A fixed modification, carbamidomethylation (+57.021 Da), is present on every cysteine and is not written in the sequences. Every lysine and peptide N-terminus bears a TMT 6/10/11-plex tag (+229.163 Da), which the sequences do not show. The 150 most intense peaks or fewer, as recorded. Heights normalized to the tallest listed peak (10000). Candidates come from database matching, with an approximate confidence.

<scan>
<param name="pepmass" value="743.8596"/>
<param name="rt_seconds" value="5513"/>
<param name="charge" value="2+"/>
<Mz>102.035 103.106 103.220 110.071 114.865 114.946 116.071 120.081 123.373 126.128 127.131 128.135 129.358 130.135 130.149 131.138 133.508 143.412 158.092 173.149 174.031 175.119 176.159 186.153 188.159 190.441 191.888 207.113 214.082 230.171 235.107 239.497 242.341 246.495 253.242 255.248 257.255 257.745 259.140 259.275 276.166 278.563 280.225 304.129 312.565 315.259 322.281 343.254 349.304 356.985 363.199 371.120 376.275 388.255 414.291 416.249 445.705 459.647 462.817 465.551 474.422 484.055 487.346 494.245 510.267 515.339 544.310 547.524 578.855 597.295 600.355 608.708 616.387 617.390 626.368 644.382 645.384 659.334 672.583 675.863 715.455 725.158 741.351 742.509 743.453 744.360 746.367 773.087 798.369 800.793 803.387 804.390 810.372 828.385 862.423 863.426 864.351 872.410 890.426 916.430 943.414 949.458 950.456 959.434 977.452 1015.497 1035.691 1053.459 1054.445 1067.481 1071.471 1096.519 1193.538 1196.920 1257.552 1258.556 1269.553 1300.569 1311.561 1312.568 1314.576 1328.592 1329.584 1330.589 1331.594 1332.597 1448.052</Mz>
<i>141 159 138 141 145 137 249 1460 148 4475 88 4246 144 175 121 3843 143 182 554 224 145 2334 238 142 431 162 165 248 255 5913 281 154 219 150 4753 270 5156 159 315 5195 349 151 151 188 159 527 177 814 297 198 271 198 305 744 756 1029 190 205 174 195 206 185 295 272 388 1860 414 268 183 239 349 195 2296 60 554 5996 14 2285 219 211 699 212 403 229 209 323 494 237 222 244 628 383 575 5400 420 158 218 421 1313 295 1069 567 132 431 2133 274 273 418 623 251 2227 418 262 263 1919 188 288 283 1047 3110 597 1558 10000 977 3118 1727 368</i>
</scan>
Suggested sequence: WQDSGSSFSTR (secure)
PTMs: only the fixed ones
Molecular formula: C61[13C]4H96N17[15N]O22
Calculated mass: 1485.7051 Da
Matched intensity: 41%
Backbone bonds with an ion: 10 of 10
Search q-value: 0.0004
Taxon: Mytilus galloprovincialis
Neutral mass: 1485.705 Da
Order not fixed by the main ion series: none
Assignments:
175.119  y1
276.166  y2
363.199  y3
510.267  y4
597.295  y5
741.351  y7
828.385  y8
943.414  y9
1071.471  y10
416.249  b1
544.310  b2
659.334  b3
746.367  b4
803.387  b5
890.426  b6
977.452  b7
158.092  y1-NH3
259.140  y2-NH3
810.372  y8-H2O
1053.459  y10-H2O
1054.445  y10-NH3
872.410  b6-H2O
959.434  b7-H2O
1193.538  b9-H2O
388.255  a1
862.423  a6
949.458  a7
120.081  F immonium
230.171  tag ion
126.128  reporter ion
127.131  reporter ion
128.135  reporter ion
130.135  reporter ion
130.149  reporter ion
131.138  reporter ion
804.390  b5 iso1
863.426  a6 iso1
950.456  a7 iso1

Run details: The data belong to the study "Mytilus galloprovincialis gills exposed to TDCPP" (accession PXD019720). Species: Mytilus galloprovincialis. The sample: run type: fraction series; material: gills; mixed conditions: control, solvent control (acetone) and TDCPP 10 µg/L at 7 and 28 days; extract: high pH reversed-phase peptide fraction; fraction: fraction 5. Cleaved with trypsin. Mass spectrometer: LTQ Orbitrap Elite.